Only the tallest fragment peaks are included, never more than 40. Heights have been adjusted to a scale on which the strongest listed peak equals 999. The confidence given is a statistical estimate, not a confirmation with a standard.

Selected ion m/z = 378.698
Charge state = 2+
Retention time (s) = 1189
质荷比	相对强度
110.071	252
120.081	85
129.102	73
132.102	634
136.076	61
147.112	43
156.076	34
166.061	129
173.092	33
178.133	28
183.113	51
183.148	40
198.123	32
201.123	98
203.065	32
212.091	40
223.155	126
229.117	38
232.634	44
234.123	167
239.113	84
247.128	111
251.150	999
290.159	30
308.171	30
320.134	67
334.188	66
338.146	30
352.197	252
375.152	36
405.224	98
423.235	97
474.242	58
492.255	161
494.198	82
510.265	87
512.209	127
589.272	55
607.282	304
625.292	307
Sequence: LHTASDL (0.99)
Monoisotopic mass: 755.3814 Da
Explained intensity: 73%
Bond coverage: 5 of 6
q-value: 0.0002
Interpreted peaks: 110.071 is immonium H, 132.102 is y1, 173.092 is internal TA, 203.065 is internal SD, 223.155 is a2, 229.117 is y2-H2O, 239.113 is internal HT, 247.128 is y2, 251.150 is b2, 334.188 is b3-H2O, 352.197 is b3, 375.152 is internal TASD, 405.224 is b4-H2O, 423.235 is b4, 492.255 is b5-H2O, 510.265 is b5, 607.282 is b6-H2O, 625.292 is b6

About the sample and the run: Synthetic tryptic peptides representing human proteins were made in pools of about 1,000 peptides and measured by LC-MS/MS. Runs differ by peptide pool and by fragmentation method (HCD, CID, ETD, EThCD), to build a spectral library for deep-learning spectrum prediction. Experimental condition: run type: standard; material: synthetic tryptic peptide pool. Spectra from Orbitrap Fusion ETD, fragmentation method HCD. No biological sample was used; the peptides were synthesised.